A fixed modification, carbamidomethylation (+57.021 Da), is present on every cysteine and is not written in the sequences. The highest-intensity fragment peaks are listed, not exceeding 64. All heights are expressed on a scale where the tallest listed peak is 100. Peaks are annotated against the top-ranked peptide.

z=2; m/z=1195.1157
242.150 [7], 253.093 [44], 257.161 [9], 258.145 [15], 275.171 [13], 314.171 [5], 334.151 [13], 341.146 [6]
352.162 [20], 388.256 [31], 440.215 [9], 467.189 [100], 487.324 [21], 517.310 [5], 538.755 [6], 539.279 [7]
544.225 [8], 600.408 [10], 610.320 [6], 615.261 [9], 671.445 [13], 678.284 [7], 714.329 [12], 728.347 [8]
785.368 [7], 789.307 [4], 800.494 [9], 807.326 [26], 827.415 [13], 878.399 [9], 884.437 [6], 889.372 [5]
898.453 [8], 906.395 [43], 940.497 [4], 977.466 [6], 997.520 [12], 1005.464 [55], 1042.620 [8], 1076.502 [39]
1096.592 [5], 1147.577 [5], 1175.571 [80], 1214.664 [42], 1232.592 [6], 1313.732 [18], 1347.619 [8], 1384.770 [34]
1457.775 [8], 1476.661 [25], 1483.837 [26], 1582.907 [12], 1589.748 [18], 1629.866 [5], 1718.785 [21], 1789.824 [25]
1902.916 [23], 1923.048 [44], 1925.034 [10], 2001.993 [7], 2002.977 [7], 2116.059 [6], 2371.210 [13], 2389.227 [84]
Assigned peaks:
- 275.17: y2
- 388.26: y3
- 487.32: y4
- 600.41: y5
- 671.45: y6
- 800.49: y7
- 1042.62: y9
- 1214.66: y11
- 1313.73: y12
- 1384.77: y13
- 1483.84: y14
- 1582.91: y15
- 1923.05: y18
- 253.09: b2
- 352.16: b3
- 467.19: b4
- 678.28: b6
- 807.33: b7
- 906.40: b8
- 1005.46: b9
- 1076.50: b10
- 1175.57: b11
- 1232.59: b12
- 1347.62: b13
- 1476.66: b14
- 1589.75: b15
- 1718.79: b16
- 1789.82: b17
- 1902.92: b18
- 2001.99: b19
- 257.16: y2-H2O
- 258.15: y2-NH3
- 334.15: b3-H2O
- 889.37: b8-NH3
- 878.40: a8
- 977.47: a9
- 1147.58: a11
- 2389.23: precursor
- 242.15: int LQ
- 314.17: int IEA
- 341.15: int PNE
- 440.22: int PNEV
- 539.28: int PNEVV
- 610.32: int PNEVVA
ID: HDVDPNEVVAVGDEIEALVLQK (prob. 99%)
Mass error: -0.2 ppm
Cleavages seen: 18 of 21
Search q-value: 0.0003
Protein: S1 motif domain-containing protein (SRIMR7_31195, A0ABY3Z946)
Organism: Streptomyces rimosus
Neutral mass: 2388.217 Da

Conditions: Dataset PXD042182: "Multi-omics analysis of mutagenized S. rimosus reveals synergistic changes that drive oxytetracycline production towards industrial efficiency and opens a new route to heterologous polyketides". Taxonomy: Streptomyces rimosus subsp. rimosus. Enzymatic digestion was performed using trypsin. The instrument in this experiment was Q Exactive HF. Where isotope peaks gave a fragment's charge, it was converted to its singly charged m/z.